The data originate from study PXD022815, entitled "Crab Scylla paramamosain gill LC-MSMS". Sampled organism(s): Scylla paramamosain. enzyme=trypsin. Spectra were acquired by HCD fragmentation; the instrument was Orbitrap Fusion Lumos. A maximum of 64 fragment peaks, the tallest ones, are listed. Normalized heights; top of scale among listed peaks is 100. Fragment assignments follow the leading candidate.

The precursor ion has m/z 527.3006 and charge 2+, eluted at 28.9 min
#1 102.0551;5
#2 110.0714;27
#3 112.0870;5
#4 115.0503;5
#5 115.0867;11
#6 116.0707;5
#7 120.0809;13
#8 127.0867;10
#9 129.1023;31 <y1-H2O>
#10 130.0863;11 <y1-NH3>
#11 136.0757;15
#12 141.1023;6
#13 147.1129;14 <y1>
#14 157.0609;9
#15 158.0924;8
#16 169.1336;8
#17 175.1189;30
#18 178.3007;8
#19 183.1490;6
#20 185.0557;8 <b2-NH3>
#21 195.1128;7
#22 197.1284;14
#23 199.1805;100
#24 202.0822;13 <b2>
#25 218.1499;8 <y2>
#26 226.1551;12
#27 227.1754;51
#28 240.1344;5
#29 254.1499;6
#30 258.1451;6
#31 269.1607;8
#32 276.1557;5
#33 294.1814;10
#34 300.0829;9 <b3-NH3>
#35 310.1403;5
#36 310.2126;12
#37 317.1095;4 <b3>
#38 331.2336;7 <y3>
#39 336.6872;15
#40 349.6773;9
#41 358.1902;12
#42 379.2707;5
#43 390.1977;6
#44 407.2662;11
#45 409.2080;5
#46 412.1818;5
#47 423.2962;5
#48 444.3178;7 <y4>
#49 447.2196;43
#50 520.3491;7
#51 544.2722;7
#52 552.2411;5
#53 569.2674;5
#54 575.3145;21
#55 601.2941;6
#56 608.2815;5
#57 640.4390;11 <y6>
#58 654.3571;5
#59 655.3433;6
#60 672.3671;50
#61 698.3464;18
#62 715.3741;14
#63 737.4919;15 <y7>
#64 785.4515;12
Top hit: SNDPPVILAK
Estimated confidence: fairly high, 90%
Modified residues: none
Chemical formula: C47H80N12O15
Share of listed intensity explained: 17%
Bonds covered: 7 of 9
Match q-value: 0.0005
Observed mass: 1052.587 Da
Order not shown by the fragments: S1-N2, P5-V6